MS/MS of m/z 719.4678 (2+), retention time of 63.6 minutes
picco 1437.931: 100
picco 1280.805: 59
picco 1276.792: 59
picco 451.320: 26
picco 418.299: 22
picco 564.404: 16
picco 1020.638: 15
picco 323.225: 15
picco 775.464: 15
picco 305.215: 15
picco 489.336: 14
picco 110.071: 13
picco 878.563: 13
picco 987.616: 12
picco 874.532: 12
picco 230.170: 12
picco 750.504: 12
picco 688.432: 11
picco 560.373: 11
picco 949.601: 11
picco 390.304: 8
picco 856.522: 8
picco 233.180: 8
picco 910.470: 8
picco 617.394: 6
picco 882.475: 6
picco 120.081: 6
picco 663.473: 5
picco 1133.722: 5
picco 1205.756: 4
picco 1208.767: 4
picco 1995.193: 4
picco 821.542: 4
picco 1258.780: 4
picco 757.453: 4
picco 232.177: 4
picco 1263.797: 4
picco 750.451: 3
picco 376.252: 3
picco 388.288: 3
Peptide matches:
1. [TMTpro]-LAAGASVLK[TMTpro] | 0.99
Matched intensity: 60%
Bonds covered: 8 of 8
Neutral mass: 1436.921 Da
Order not fixed by the main ion series: none
Assigned peaks: 1437.931 = parent; 451.320 = y1; 418.299 = b1; 564.404 = y2; 1020.638 = y8; 775.464 = b6; 305.215 = tag ion; 489.336 = b2; 878.563 = y6; 987.616 = b8; 874.532 = b7; 750.504 = y4; 688.432 = b5; 560.373 = b3; 949.601 = y7; 390.304 = a1; 856.522 = b7-H2O; 617.394 = b4; 663.473 = y3; 821.542 = y5; 757.453 = b6-H2O

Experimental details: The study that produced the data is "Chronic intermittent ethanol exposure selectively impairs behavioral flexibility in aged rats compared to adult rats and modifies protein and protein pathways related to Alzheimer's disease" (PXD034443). Sample origin: Rattus norvegicus. Experimental condition: material: hippocampus; time: aged (70 weeks old at start); tmt mix: ethanol gavage and water gavage rats; fraction: 5. Protease: trypsin. Mass spectrometer: Q Exactive HF.